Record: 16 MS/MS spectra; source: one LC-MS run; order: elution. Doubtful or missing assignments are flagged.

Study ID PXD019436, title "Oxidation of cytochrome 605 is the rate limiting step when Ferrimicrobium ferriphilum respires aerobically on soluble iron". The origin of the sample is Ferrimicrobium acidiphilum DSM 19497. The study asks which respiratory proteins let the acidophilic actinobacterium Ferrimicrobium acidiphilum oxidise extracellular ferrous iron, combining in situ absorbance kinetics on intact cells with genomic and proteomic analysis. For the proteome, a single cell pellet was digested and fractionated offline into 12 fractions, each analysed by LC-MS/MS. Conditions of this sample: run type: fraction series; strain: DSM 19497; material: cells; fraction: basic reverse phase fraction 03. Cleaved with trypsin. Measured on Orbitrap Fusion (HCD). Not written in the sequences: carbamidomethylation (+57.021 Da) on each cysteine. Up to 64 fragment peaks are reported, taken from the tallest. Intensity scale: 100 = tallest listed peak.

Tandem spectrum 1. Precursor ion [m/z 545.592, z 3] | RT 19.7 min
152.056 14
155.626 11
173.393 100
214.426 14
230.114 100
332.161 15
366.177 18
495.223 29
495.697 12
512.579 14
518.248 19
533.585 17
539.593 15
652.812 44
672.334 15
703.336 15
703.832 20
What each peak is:
230.11 y2
366.18 b3
495.22 b4
539.59 prec-H2O+++
652.81 b11++
703.34 b12++
703.83 y12++
ID: LDHEPNRTPPM[Oxidation]TPN
ID confidence: 75%

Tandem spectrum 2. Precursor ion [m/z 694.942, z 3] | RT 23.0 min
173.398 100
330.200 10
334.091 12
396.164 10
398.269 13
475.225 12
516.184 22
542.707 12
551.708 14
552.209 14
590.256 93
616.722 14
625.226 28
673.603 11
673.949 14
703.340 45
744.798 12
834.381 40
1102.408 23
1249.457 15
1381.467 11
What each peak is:
475.23 y4
516.18 b10++
542.71 b11-H2O++
551.71 b11++
552.21 b11++ isotope
590.26 y5
625.23 b12++
703.34 y6
834.38 y7
1102.41 b11
ID: SCAHGVCGSDAM[Oxidation]MIN[Deamidated]GENR
ID confidence: 85%
Chemical formula: C78H127N27O32S4
Share of listed intensity explained: 57%
Species: Ferrimicrobium acidiphilum

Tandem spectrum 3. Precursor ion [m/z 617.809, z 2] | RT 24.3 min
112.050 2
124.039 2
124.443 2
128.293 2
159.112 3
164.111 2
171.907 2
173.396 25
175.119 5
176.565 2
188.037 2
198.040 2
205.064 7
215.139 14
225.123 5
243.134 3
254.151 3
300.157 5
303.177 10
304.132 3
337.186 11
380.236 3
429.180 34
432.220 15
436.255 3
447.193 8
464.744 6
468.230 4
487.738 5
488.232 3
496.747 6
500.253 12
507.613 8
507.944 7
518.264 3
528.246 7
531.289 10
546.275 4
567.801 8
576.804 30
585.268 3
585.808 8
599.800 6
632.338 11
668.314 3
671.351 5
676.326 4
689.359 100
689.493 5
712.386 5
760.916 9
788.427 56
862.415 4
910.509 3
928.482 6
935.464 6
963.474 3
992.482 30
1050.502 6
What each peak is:
175.12 y1
205.06 internal GM[Oxidation]
215.14 a2
225.12 b2-H2O
243.13 b2
300.16 b3
303.18 y2
304.13 internal GM[Oxidation]V
429.18 b4-H2O
432.22 y3
447.19 b4
464.74 y9-CH4SO++
468.23 y8++
487.74 y9-H2O++
488.23 y9-NH3++
496.75 y9++
528.25 b5-H2O
531.29 y4
585.27 b6-H2O
585.81 prec-CH4SO++
632.34 y5
671.35 y6-H2O
689.36 y6
788.43 y7
928.48 y9-CH4SO
935.46 y8
992.48 y9
ID: Q[Deamidated]LGM[Oxidation]VGTVEQR
ID confidence: 99%
Chemical formula: C50H87N15O19S
Share of listed intensity explained: 67%
Species: Ferrimicrobium acidiphilum

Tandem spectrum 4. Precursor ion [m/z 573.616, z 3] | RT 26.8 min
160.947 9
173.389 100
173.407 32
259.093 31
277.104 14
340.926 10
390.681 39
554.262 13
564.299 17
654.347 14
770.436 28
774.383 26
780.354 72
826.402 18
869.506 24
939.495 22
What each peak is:
390.68 y6++
554.26 y4
780.35 y6
826.40 b8
939.50 b9
ID: ATVADRDPIPEYESR
ID confidence: 60%

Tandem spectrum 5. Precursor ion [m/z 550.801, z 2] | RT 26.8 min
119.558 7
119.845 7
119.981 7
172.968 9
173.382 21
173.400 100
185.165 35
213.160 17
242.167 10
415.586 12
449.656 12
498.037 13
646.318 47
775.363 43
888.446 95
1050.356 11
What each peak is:
185.17 a2
213.16 b2
646.32 y6
775.36 y7
888.45 y8
ID: IVIEGEGQ[Deamidated]VR
ID confidence: 80%

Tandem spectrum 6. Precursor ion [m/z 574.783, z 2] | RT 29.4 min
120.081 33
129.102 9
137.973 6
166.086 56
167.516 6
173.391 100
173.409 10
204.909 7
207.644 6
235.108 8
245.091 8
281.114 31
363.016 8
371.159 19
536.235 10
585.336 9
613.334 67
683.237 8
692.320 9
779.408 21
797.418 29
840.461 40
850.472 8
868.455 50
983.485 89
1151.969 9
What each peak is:
120.08 imm(F)
166.09 y1
281.11 y2
371.16 internal PSAD
536.24 y5
585.34 a5
613.33 b5
779.41 b7-H2O
797.42 b7
840.46 a8
868.46 b8
983.49 b9
ID: VRVEEPSADF
ID confidence: 85%
Chemical formula: C50H77N13O18
Share of listed intensity explained: 69%
Species: Ferrimicrobium acidiphilum
Cleavage: one end was not made by the enzyme

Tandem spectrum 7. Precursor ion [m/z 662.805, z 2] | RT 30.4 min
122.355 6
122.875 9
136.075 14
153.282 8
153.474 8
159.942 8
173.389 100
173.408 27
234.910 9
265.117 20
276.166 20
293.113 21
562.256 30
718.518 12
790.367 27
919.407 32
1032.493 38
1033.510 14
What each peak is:
136.08 imm(Y)
265.12 a2
276.17 y2
293.11 b2
562.26 y6
790.37 y8
919.41 y9
1032.49 y10
ID: YQ[Deamidated]LQ[Deamidated]DLGGGDTR
ID confidence: 85%
Chemical formula: C55H85N15O23
Share of listed intensity explained: 50%
Species: Ferrimicrobium acidiphilum

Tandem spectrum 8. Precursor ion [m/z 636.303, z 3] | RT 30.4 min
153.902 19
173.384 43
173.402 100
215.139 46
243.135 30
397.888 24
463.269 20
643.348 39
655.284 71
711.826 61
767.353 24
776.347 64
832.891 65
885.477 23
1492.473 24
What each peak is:
215.14 a2
243.14 b2
655.28 y10++
711.83 y11++
776.35 y12++
832.89 y13++
ID: EIIEIDQEFHDHPER
ID confidence: 90%
Chemical formula: C83H123N23O29
Share of listed intensity explained: 52%
Species: Ferrimicrobium acidiphilum
Cleavage: one end was not made by the enzyme

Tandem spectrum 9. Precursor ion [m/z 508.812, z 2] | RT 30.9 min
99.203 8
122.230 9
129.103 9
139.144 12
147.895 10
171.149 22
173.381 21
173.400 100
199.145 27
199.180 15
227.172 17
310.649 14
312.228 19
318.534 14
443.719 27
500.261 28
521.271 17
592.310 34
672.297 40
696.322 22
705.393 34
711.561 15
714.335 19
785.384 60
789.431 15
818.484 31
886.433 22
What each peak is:
129.10 y1-H2O
171.15 a2
199.15 b2
312.23 b3
521.27 y5
592.31 y6
705.39 y7
818.48 y8
ID: VVILAGVM[Oxidation]AK
ID confidence: 90%
Chemical formula: C46H85N11O12S
Share of listed intensity explained: 29%
Species: Ferrimicrobium acidiphilum
Cleavage: one end was not made by the enzyme

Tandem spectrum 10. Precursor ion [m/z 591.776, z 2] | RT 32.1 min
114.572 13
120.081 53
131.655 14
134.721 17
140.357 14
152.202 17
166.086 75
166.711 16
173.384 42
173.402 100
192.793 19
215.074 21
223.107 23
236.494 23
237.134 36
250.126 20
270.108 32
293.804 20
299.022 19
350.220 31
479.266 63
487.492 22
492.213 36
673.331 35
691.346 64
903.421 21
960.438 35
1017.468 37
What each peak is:
120.08 imm(F)
166.09 y1
223.11 y2
237.13 b2
270.11 internal PDG
350.22 b3
479.27 b4
492.21 y5
673.33 b6-H2O
691.35 b6
903.42 b8
960.44 b9
1017.47 b10
ID: VHLEPDPDGGF
ID confidence: 99%
Chemical formula: C53H75N13O18
Share of listed intensity explained: 59%
Species: Ferrimicrobium acidiphilum
Cleavage: one end was not made by the enzyme

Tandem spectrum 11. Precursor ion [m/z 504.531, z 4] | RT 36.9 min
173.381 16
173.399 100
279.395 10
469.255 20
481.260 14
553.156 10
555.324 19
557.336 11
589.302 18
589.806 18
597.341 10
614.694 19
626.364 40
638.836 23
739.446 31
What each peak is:
481.26 y9++
555.32 b5
589.30 y11++
589.81 y11++ isotope
626.36 b6
638.84 y12++
739.45 b7
ID: VRDLAALVSEHTGVGIQHL
ID confidence: 90%
Chemical formula: C88H147N27O27
Share of listed intensity explained: 46%
Species: Ferrimicrobium acidiphilum
Cleavage: one end was not made by the enzyme

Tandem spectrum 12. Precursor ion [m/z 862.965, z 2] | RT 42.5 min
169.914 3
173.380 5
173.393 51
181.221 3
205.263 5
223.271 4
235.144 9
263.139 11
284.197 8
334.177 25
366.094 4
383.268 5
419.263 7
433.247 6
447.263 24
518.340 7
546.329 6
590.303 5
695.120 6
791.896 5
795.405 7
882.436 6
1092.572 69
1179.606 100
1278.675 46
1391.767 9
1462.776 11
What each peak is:
235.14 a2
263.14 b2
284.20 internal VAL
334.18 b3
383.27 internal VALV
419.26 a4
447.26 b4
546.33 b5
590.30 y11++
795.41 y7
882.44 y8
1092.57 y10
1179.61 y11
1278.68 y12
1391.77 y13
1462.78 y14
ID: YVALVSPLSGTSFIDR
ID confidence: 90%
Chemical formula: C79H125N19O24
Share of listed intensity explained: 78%
Species: Ferrimicrobium acidiphilum
Cleavage: one end was not made by the enzyme

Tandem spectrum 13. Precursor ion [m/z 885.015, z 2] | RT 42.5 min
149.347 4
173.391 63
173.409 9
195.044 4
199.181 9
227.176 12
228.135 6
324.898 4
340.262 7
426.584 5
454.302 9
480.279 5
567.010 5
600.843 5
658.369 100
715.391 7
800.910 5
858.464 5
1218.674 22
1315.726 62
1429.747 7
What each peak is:
199.18 a2
227.18 b2
228.14 internal LN
340.26 b3
454.30 b4
480.28 y4
600.84 y12-H2O++
658.37 y13++
715.39 y14++
1218.67 y12
1315.73 y13
1429.75 y14
ID: LILNPPEATLGAVYLGK
ID confidence: 90%
Chemical formula: C83H137N19O23
Share of listed intensity explained: 71%
Species: Ferrimicrobium acidiphilum
Cleavage: one end was not made by the enzyme

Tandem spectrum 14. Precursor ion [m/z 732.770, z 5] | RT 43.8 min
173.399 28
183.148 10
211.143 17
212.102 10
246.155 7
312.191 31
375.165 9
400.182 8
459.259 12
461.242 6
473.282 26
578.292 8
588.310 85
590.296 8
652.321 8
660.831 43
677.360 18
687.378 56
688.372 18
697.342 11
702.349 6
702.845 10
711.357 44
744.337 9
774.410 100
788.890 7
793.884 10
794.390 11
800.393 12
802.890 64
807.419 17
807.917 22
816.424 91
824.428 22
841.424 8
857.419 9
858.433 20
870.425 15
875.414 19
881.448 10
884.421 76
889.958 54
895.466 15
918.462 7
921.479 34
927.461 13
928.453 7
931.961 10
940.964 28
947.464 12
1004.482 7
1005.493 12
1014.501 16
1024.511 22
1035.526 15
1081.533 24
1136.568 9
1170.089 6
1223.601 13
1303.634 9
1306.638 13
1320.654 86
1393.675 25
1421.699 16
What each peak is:
211.14 b2-NH3
212.10 internal PN
246.16 y2
312.19 internal PLT
375.17 internal PNY
400.18 internal PSTN
459.26 internal FPLT
461.24 y8++
473.28 y4
588.31 y5
652.32 y12-NH3++
660.83 y12++
677.36 b7
687.38 y6
697.34 b15++
702.35 y13-H2O++
702.85 y13-NH3++
711.36 y13++
774.41 y7
793.88 b17-H2O++
794.39 b17-H2O++ isotope
802.89 b17++
807.92 y15-NH3++
816.42 y15++
824.43 b8
875.41 b18-H2O++
881.45 y16-NH3++
884.42 b18++
889.96 y16++
895.47 b9
921.48 y8
931.96 b19-H2O++
940.96 b19++
1005.49 b20-H2O++
1014.50 b20++
1024.51 b10
1035.53 y9
1081.53 b11
1136.57 y10
1170.09 b23++
1223.60 y11
1303.63 y12-NH3
1306.64 b14
1320.65 y12
1393.68 b15
1421.70 y13
ID: VKGGTAYFAEGPGASPNYIFPLTPSTNFSVDNLAR via the M+1 peak
ID confidence: 99%
Chemical formula: C167H248N42O51
Share of listed intensity explained: 85%
Species: Ferrimicrobium acidiphilum

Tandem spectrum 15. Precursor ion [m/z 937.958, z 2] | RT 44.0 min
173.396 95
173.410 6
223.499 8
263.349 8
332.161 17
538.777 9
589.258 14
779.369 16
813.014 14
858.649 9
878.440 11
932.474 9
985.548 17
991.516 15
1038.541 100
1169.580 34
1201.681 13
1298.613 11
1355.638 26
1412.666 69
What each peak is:
332.16 b3-H2O
1038.54 y9
1169.58 y10
1298.61 y11
1355.64 y12
1412.67 y13
ID: VSYLGGEMPTFGLNFSR
ID confidence: 90%
Chemical formula: C85H127N21O25S
Share of listed intensity explained: 51%
Species: Ferrimicrobium acidiphilum

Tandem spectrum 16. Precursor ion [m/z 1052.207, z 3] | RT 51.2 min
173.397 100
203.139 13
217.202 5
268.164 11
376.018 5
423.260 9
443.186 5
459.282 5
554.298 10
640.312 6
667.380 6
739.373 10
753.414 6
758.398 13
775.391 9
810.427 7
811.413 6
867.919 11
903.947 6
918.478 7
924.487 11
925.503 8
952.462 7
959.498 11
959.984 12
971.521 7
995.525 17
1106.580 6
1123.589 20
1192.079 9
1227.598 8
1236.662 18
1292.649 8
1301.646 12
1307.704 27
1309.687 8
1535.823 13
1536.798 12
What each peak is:
423.26 y3
554.30 y4
667.38 y5
739.37 b13++
867.92 b16++
924.49 y7
959.98 b18++
995.53 y8
1123.59 y9
1236.66 y10
1292.65 b11
1307.70 y11
1535.82 y13
ID: ILMHQPLAQMQ[Deamidated]GQAADIAIQAEQIMYLK
ID confidence: 30%
Runners-up: ILMHQ[Deamidated]PLAQMQGQAADIAIQAEQIMYLK (25%); ILMHQPLAQ[Deamidated]MQGQAADIAIQAEQIMYLK (25%)
These differ only in where the modification sits.
Species: Ferrimicrobium acidiphilum